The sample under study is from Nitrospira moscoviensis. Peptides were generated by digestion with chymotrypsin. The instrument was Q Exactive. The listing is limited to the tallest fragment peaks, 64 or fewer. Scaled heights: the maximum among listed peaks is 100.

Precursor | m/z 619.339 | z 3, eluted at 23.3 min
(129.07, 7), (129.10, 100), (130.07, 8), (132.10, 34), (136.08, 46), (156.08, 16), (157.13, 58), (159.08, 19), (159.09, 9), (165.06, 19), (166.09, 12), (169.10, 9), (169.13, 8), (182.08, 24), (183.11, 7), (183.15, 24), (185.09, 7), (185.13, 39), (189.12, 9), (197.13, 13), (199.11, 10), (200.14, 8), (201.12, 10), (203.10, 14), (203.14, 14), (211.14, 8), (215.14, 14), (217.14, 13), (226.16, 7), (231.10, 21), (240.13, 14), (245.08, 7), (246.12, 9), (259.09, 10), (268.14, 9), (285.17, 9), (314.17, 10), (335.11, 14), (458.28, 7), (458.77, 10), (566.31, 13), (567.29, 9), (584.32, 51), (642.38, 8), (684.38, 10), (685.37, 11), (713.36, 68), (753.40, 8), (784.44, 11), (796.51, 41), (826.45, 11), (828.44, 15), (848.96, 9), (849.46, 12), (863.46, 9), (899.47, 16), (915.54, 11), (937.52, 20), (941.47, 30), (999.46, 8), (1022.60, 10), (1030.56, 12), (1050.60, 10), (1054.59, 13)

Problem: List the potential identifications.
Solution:
  QRLADELDAARKQTGAL, 99%

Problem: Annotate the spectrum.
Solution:
- 132.10: y1
- 185.13: y2-H2O
- 203.14: y2
- 268.14: b2-NH3
- 285.17: b2
- 458.28: y9²⁺
- 566.31: b5-H2O
- 567.29: b5-NH3
- 584.32: b5
- 684.38: b12²⁺
- 713.36: b6
- 826.45: b7
- 915.54: y9
- 941.47: b8
- 1030.56: y10

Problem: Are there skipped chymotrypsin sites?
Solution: 2, on the C-terminal side of L3 and L7.